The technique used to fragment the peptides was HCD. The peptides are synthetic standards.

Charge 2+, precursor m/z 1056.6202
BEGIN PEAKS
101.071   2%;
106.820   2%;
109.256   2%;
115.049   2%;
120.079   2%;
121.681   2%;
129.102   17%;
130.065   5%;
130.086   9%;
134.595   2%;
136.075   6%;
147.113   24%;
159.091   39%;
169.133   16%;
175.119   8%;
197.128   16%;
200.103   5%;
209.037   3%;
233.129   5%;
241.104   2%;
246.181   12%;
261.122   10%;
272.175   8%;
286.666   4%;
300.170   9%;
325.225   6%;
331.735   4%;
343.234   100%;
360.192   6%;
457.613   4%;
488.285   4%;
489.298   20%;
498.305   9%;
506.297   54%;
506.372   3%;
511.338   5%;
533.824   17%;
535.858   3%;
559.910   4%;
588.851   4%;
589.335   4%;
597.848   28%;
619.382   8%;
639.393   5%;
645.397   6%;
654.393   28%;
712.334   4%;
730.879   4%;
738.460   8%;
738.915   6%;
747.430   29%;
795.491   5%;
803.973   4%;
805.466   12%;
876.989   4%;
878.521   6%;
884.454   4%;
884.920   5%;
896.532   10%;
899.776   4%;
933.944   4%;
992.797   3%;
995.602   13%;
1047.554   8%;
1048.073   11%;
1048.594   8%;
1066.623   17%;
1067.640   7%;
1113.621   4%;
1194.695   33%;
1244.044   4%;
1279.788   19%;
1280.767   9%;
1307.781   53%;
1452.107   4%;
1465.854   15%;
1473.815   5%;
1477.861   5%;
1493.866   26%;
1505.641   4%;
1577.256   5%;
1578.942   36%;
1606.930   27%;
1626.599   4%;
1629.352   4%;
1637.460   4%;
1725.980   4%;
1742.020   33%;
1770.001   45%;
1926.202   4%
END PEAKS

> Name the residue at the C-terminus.
Lysine, i.e. K.

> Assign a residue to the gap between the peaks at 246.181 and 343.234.
The two peaks differ by 97.053; this matches proline (P), residue mass 97.053.

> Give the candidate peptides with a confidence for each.
RLLQQVGTVAQLWIYPVK 0.99

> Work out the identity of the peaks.
343.234 (y3), 506.297 (y4), 1307.781 (b12), 1770.001 (b15), 159.091 (immonium W), 1578.942 (a14), 1742.020 (a15), 1194.695 (b11), 747.430 (b13++), 654.393 (b12++), 597.848 (b11++), 1606.930 (b14), 1493.866 (b13), 147.113 (y1), 489.298 (b9-H2O++), 1279.788 (a12), 1066.623 (b10), 533.824 (b10++), 129.102 (y1-H2O), 169.133 (internal PV-CO), 197.128 (internal PV), 1465.854 (a13), 995.602 (b9), 246.181 (y2), 805.466 (y6), 896.532 (b8), 261.122 (internal YP), 130.086 (y1-NH3), 300.170 (internal LW), 498.305 (b9++), 619.382 (y5), 738.460 (b6), 272.175 (internal LW-CO), 645.397 (b12-H2O++), 325.225 (y3-H2O), 360.192 (internal YPV), 136.075 (immonium Y), 878.521 (b8-H2O), 738.915 (b13-NH3++), 795.491 (b7), 639.393 (b5), 233.129 (internal YP-CO), 511.338 (b4), 200.103 (internal AQ), 803.973 (b14++), 589.335 (b11-NH3++), 588.851 (b11-H2O++), 876.989 (b15-NH3++), 488.285 (y4-H2O), 101.071 (immonium Q)